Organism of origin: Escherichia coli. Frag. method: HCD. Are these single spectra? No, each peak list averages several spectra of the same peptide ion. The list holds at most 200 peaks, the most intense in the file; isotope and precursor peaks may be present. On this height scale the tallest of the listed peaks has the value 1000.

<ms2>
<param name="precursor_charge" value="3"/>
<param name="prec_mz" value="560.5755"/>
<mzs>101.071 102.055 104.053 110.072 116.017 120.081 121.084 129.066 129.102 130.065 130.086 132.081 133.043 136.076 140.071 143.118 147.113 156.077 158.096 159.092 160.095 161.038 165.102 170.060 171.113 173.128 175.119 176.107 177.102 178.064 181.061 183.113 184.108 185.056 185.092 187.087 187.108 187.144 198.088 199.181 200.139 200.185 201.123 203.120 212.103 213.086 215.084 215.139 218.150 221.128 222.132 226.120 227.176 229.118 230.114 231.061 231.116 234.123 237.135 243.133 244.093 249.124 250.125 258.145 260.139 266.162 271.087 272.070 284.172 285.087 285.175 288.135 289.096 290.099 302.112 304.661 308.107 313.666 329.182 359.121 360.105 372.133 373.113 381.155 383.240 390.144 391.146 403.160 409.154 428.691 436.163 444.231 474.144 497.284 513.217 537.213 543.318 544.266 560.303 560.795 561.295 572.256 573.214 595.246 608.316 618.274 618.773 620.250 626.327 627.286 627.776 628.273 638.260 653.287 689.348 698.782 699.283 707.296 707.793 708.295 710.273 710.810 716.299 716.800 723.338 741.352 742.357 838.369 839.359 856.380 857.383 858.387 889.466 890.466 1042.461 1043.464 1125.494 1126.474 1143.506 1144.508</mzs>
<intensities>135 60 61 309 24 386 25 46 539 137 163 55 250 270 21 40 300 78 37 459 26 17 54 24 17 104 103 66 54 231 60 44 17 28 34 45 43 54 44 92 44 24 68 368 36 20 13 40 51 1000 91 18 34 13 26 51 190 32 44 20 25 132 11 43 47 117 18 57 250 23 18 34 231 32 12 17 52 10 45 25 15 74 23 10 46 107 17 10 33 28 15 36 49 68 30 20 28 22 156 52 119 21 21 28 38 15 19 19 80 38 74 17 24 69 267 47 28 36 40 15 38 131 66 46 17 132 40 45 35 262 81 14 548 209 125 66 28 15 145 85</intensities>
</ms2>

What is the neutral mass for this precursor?
The expression (m/z − 1.00728) × 3 evaluates to 1678.705 Da.

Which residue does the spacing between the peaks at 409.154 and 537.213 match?
Measured gap 128.059 versus residue mass 128.059: a match to glutamine (Q).

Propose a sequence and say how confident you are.
#1 TFC[+57.0215]QTWDDENVHK, secure

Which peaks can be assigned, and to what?
101.071 imm. Q
102.055 imm. E
110.072 imm. H
120.081 imm. F
121.084 imm. F isotope
129.102 y1-H2O
130.086 y1-NH3
133.043 imm. C(cam)
147.113 y1
159.092 imm. W
160.095 imm. W isotope
212.103 internal QT-H2O
221.128 a2
222.132 a2 isotope
230.114 internal QT
231.061 internal DD
231.116 b2-H2O
237.135 internal VH
244.093 internal EN
249.124 b2
250.125 b2 isotope
260.139 internal TW-CO
266.162 y2-H2O
284.172 y2
285.175 y2 isotope
288.135 internal TW
289.096 internal C[+57.0215]Q
290.099 internal C[+57.0215]Q isotope
302.112 internal WD
304.661 y5-H2O++
308.107 internal FC[+57.0215]
313.666 y5++
359.121 internal DEN
360.105 internal DDE
372.133 internal C[+57.0215]QT-H2O
381.155 a3
383.240 y3
390.144 internal C[+57.0215]QT
391.146 internal C[+57.0215]QT isotope
403.160 internal TWD
409.154 b3
428.691 y7++
436.163 internal FC[+57.0215]Q
474.144 internal DDEN
497.284 y4
513.217 y8-NH3++
537.213 b4
572.256 y9++
608.316 y5-H2O
620.250 b5-H2O
626.327 y5
627.286 y10-H2O++
627.776 y10-NH3++
628.273 y10-NH3++ isotope
638.260 b5
707.296 y11-H2O++
707.793 y11-NH3++
708.295 y11-NH3++ isotope
716.299 y11++
716.800 y11++ isotope
723.338 y6-H2O
741.352 y6
742.357 y6 isotope
838.369 y7-H2O
839.359 y7-NH3
856.380 y7
857.383 y7 isotope
858.387 y7 2nd isotope
1042.461 y8
1043.464 y8 isotope
1125.494 y9-H2O
1126.474 y9-NH3
1143.506 y9
1144.508 y9 isotope

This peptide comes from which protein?
Glutamate decarboxylase alpha (gadA, P69908), residues 62 to 74; it is shared, with other genes numbering 1.